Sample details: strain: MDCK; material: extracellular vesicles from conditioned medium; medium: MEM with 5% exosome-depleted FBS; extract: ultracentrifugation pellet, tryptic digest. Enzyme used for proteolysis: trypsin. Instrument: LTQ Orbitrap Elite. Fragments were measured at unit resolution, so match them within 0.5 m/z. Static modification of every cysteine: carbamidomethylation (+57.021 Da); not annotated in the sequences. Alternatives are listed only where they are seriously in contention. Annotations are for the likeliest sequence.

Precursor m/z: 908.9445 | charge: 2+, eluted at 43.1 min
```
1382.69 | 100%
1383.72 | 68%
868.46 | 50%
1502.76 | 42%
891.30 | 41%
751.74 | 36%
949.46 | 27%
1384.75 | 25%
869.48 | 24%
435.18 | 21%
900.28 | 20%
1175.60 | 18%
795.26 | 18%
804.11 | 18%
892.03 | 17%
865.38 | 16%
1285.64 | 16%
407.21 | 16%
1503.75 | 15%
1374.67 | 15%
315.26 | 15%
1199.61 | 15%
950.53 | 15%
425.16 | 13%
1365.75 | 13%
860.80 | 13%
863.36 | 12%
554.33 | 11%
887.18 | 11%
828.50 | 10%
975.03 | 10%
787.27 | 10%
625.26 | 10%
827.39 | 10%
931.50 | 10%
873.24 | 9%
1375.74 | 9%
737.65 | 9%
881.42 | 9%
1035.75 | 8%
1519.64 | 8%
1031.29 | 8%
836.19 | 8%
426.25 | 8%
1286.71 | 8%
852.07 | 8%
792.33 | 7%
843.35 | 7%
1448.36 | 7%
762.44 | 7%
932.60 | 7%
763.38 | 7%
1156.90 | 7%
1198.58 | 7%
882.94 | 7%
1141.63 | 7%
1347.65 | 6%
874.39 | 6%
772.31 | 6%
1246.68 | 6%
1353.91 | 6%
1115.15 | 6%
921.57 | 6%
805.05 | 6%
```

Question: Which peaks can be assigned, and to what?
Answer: y3 = 315.26; y8 = 868.46; y11 = 1141.63; y12 = 1198.58; y13 = 1285.64; y14 = 1382.69; y15 = 1519.64; y16++ = 804.11; b4 = 435.18; b8 = 763.38; b10 = 949.46; b12 = 1175.60; b13 = 1246.68; b14 = 1374.67; b15 = 1502.76; y5-NH3 = 554.33; y6-NH3 = 625.26; y14-NH3 = 1365.75; b10-H2O = 931.50; a4 = 407.21; a10 = 921.57; b15++ or y15-H2O++ = 751.74; precursor-H2O++ = 900.28; y8 isotope = 869.48; b10-H2O isotope = 932.60; b10 isotope = 950.53; y13 isotope = 1286.71; b14 isotope = 1375.74; y14 isotope = 1383.72; b15 isotope = 1503.75

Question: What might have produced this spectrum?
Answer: PLSHPSGSGEPEAQQPAK (firm, 99%)

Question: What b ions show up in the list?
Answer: b4, b8, b10, b12, b13, b14 and b15.

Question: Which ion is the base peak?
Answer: It is y14 at m/z 1382.69: the last 14 residues (PSGSGEPEAQQPAK), charge 1+.

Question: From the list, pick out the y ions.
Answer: y3, y8, y11, y12, y13, y14, y15 and y16.